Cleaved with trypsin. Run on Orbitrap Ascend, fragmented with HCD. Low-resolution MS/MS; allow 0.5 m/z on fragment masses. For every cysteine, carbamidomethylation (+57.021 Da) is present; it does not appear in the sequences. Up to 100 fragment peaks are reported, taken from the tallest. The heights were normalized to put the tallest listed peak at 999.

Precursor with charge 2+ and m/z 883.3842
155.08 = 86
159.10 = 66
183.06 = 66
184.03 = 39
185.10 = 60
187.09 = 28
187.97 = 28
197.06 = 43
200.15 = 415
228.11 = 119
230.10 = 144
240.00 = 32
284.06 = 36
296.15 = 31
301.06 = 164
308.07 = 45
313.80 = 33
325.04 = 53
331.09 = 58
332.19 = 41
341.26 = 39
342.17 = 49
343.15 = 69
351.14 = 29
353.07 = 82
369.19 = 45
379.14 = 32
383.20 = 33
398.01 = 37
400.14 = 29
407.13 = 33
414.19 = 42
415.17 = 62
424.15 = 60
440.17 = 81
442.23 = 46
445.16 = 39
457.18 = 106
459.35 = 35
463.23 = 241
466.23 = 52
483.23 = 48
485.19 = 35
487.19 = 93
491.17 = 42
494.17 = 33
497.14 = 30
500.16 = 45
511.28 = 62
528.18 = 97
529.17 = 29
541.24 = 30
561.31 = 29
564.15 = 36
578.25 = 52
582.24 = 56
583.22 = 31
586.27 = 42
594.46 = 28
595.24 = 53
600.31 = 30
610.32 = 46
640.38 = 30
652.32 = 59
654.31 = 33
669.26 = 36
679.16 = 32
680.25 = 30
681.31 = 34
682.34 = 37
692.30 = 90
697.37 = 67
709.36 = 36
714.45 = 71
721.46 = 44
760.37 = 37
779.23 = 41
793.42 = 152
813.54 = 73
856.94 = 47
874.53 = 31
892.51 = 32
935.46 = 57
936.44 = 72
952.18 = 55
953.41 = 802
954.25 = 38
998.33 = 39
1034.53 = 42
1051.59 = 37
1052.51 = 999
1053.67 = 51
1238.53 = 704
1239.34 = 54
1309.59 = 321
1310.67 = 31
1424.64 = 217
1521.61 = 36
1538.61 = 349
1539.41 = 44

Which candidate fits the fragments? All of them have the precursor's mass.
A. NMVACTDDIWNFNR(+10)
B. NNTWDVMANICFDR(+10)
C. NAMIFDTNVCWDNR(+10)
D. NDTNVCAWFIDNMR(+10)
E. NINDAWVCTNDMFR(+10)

NINDAWVCTNDMFR(+10), option E. Match counts for b and y ions: 2 for A, 1 for B, 9 for C, 4 for D and 18 for E.

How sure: 99%
Peak labels:
1052.51 → y8
953.41 → y7
1238.53 → y9
200.15 → a2
1538.61 → y12
1309.59 → y10
463.23 → y3
1424.64 → y11
793.42 → y6
228.11 → b2
457.18 → b4
528.18 → b5
692.30 → y5
440.17 → b4-NH3
813.54 → b7
936.44 → y7-NH3
714.45 → b6
697.37 → b6-NH3
159.10 → imm(W)
511.28 → b5-NH3
185.10 → y1
935.46 → y7-H2O
1239.34 → y9 13C
578.25 → y4
1053.67 → y8 13C
342.17 → b3
500.16 → a5
1034.53 → y8-H2O
332.19 → y2
954.25 → y7 13C
1521.61 → y12-NH3
1310.67 → y10 13C
529.17 → b5 13C
561.31 → y4-NH3